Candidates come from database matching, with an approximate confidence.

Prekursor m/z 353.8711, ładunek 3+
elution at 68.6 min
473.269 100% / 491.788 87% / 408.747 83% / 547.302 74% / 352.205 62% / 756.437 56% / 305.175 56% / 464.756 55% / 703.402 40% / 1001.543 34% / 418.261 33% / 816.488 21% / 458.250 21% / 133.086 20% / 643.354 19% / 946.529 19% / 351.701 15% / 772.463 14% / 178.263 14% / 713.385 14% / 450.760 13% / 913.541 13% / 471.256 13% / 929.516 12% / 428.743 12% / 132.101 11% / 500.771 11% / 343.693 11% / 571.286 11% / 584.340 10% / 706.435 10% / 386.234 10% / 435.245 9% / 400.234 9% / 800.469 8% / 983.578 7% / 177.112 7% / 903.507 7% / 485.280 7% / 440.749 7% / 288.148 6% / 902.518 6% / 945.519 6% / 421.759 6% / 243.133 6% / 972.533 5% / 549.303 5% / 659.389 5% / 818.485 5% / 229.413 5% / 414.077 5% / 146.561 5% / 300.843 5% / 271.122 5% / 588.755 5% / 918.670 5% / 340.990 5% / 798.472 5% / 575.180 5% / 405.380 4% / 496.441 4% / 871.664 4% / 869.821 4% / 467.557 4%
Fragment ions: 132.101 y1 +L, 772.463 y6, 643.354 z5, 756.437 z6 +L, 288.148 b2 +MR, 343.693 b5++ +LER, 400.234 b6++ +L, 464.756 b7++ +E, 305.175 c2 +MR, 418.261 c3 +L, 547.302 c4 +E, 703.402 c5 +R, 352.205 c5++, 816.488 c6 +L, 408.747 c6++, 473.269 c7++ +E, 243.133 y2-H2O, 913.541 z7+H, 271.122 b2-NH3
First choice: MRLERLEL 0.99
Formula: C45H82N14O13S | Protein: SUN domain-containing protein 2 (SUN2, Q9UH99) | Protein's organism: Homo sapiens | Observed mass: 1058.591 Da | Order not shown by the fragments: M1-R2

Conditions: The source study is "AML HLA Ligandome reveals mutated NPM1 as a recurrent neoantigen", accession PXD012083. The sample was sourced from Homo sapiens. Sample conditions: clinical group: acute myeloid leukemia; extract: HLA-bound peptides (immunoprecipitation). The peptides were not produced by a protease digestion step. Fragmentation mode: EThcD.